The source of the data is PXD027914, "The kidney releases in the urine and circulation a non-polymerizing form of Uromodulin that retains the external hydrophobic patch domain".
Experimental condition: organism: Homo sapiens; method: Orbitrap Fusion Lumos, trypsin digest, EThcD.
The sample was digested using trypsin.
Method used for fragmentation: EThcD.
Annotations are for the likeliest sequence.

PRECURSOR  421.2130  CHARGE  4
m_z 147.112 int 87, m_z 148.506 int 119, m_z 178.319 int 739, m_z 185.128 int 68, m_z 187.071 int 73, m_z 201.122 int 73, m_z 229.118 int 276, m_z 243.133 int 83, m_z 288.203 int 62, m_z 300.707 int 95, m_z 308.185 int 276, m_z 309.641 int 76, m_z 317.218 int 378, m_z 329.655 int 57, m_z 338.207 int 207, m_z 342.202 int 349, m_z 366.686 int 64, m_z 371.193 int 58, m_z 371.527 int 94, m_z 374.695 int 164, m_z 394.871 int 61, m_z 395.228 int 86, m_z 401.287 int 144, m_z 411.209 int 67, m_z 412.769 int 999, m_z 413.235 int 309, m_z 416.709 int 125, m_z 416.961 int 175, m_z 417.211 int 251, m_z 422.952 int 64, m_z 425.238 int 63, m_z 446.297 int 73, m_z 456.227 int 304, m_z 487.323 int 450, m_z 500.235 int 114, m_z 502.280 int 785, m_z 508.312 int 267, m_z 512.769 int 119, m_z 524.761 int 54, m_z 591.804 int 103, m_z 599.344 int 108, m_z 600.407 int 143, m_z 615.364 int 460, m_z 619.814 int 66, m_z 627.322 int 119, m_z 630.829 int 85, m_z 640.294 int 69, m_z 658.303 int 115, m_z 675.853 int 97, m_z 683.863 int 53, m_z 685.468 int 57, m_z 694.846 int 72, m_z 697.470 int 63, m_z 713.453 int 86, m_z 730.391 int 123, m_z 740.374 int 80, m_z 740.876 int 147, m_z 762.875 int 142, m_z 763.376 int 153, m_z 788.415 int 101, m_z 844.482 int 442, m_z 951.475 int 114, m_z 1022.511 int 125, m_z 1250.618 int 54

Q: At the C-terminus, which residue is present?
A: Arginine, written R.

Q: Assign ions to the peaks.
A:
b2	187.071
z6++	366.686
y9+++	371.193
y6++	374.695
y10+++	394.871
parent-H2O++++	416.709
parent-H2O++++ isotope	416.961
parent-H2O++++ 2nd isotope	417.211
y7++	456.227
b5	500.235
y8++	512.769
y10++	591.804
y11++	627.322
b7-H2O	640.294
b7	658.303
z12++	675.853
y12++	683.863
z13++	740.374
c14++	762.875
c14++ isotope	763.376
c8	788.415
c9	951.475
c10	1022.511
c12	1250.618

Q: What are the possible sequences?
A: ADEIAASLYALDHHR
Estimated confidence: very high, 99%
Close rivals: none in contention

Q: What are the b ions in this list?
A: b2, b5 and b7.

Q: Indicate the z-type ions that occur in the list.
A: z6, z12 and z13.

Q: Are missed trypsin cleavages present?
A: None.